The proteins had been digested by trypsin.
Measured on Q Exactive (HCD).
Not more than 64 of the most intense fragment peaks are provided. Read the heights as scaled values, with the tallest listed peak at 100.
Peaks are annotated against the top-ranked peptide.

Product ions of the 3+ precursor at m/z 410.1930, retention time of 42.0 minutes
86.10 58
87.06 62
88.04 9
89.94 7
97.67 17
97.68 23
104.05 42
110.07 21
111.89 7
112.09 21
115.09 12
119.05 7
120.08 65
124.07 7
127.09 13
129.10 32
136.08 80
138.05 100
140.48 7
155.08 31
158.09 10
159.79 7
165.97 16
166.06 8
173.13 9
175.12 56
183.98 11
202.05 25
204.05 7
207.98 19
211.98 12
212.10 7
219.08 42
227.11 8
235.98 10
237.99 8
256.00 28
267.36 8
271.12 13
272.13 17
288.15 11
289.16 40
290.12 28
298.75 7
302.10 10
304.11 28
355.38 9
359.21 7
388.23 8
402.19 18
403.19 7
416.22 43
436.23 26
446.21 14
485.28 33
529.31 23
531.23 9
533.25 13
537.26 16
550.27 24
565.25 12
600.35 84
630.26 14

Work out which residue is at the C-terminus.
R (arginine).

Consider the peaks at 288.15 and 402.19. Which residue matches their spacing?
Subtraction gives 114.04, which matches the residue mass of asparagine (N) (114.04).

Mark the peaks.
175.12 [y1 +R], 289.16 [y2 +N], 436.23 [y3 +F], 550.27 [y4 +N], 288.15 [b2 +MR], 402.19 [b3 +N], 565.25 [b4 +Y], 158.09 [y1-NH3], 272.13 [y2-NH3], 533.25 [y4-NH3], 271.12 [b2-NH3], 537.26 [a4], 87.06 [N immonium], 104.05 [M immonium], 112.09 [R-NH3 immonium], 120.08 [F immonium], 136.08 [Y immonium]

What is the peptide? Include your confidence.
MRNYNNFNR - 99%

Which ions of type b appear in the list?
b2, b3 and b4.